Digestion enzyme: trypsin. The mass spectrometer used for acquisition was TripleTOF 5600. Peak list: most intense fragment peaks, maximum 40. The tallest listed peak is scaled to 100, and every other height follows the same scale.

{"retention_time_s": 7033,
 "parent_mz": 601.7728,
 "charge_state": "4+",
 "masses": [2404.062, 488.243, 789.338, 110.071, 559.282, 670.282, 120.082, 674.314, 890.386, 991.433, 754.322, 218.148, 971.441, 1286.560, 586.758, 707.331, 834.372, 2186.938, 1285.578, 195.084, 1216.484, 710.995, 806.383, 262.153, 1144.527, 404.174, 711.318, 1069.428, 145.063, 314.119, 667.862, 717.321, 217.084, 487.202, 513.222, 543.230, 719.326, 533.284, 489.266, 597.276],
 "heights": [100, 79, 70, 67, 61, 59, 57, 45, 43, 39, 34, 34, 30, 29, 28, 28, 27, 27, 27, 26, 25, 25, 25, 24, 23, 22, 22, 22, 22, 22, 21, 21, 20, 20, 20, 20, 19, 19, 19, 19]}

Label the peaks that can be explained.
262.153 (y(2) +SR) | 488.243 (y(4) +PE) | 559.282 (y(5) +A) | 674.314 (y(6) +D) | 789.338 (y(7) +D) | 890.386 (y(8) +T) | 991.433 (y(9) +T) | 195.084 (b(2) +HG) | 670.282 (b(7)) | 404.174 (b(8) 2+ +H) | 513.222 (b(10) 2+ +AF) | 586.758 (b(11) 2+ +F) | 1285.578 (b(12) +L) | 707.331 (b(13) 2+ +Q) | 971.441 (y(17)-NH3 2+) | 597.276 (precursor-H2O 4+) | 217.084 (internal-TD) | 110.071 (imm(H)) | 120.082 (imm(F))

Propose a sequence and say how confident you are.
HGHGGSHHAFFLQTTDDAPESR (almost certain, 99%)